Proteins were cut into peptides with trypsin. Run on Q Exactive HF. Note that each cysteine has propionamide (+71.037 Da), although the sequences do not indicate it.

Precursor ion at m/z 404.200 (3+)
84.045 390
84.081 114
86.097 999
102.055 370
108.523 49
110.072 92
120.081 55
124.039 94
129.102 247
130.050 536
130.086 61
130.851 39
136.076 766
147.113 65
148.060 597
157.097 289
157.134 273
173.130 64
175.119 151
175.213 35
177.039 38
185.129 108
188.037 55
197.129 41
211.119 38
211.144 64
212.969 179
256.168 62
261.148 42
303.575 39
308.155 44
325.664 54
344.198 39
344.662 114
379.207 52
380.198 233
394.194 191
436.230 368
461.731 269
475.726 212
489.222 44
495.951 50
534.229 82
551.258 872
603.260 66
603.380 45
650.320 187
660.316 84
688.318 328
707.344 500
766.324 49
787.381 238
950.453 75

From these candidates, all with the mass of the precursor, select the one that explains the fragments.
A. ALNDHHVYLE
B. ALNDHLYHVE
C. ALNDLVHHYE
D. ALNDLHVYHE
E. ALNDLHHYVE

A

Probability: 99%
Explained peaks: E-H2O immonium = 84.05, L/I immonium = 86.10, E immonium = 102.06, H immonium = 110.07, y1-H2O = 130.05, Y immonium = 136.08, y1 = 148.06, a2 = 157.13, b2 = 185.13, y2 = 261.15, b6 2+ = 344.66, b7 2+ = 394.19, b8 2+ = 475.73, int DHHV = 489.22, b5-NH3 = 534.23, b5 = 551.26, b6 = 688.32, b7 = 787.38, b8 = 950.45